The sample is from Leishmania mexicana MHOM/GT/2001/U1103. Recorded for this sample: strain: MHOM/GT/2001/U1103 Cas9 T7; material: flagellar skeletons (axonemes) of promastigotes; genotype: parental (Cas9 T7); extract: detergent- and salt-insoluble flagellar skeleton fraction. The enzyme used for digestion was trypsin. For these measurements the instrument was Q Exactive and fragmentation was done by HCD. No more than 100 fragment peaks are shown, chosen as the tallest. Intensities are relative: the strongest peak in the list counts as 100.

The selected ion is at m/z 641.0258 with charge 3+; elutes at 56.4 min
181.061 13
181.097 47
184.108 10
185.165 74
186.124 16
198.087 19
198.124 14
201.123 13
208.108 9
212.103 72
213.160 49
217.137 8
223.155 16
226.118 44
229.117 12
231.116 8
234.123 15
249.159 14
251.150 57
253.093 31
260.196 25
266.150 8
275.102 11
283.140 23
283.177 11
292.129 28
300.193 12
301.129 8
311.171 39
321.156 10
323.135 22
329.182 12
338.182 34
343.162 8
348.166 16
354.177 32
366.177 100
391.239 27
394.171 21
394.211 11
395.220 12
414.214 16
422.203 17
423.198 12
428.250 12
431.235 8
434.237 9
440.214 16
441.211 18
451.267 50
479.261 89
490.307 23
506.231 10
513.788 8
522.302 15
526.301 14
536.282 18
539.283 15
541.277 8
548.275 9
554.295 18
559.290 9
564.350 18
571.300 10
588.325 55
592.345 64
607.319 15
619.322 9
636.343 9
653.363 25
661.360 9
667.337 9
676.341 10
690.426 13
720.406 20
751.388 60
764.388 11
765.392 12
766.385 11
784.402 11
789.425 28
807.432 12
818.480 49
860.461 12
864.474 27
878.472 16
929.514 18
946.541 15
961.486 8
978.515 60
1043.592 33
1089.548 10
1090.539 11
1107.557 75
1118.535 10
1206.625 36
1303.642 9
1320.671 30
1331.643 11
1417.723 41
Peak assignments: 223.155 -> a2 | 251.150 -> b2 | 260.196 -> y2 | 283.140 -> int PQG | 300.193 -> int SIV | 311.171 -> int LQS-H2O | 329.182 -> int LQS | 338.182 -> a3 | 348.166 -> b3-H2O | 354.177 -> int APQG | 366.177 -> b3 | 391.239 -> y3 | 395.220 -> b7-H2O++ | 431.235 -> int SIVM | 441.211 -> int PQGAS | 479.261 -> b4 | 490.307 -> y4 | 513.788 -> y10-NH3++ | 522.302 -> y10++ | 554.295 -> int PQGASI | 564.350 -> a5 | 592.345 -> b5 | 607.319 -> b12-H2O++ | 690.426 -> y6 | 720.406 -> b6 | 789.425 -> b7-H2O | 807.432 -> b7 | 818.480 -> y8 | 860.461 -> b8-H2O | 878.472 -> b8 | 929.514 -> y9-NH3 | 946.541 -> y9 | 1043.592 -> y10
Peptide call: LHDLLQSAPQGASIVMIK (0.99)
Precursor error: +2.8 ppm; Matched intensity: 39%; Bonds covered: 13 of 17; Taxon: Leishmania mexicana
Probably mixed in: VLYQPNVENLYHIYR (3+, m/z 641.00): 213.160 -> b2 | 451.267 -> y3 | 588.325 -> y4 | 751.388 -> y5 | 864.474 -> y6 | 978.515 -> y7 | 1107.557 -> y8 | 1206.625 -> y9 | 1320.671 -> y10 | 1417.723 -> y11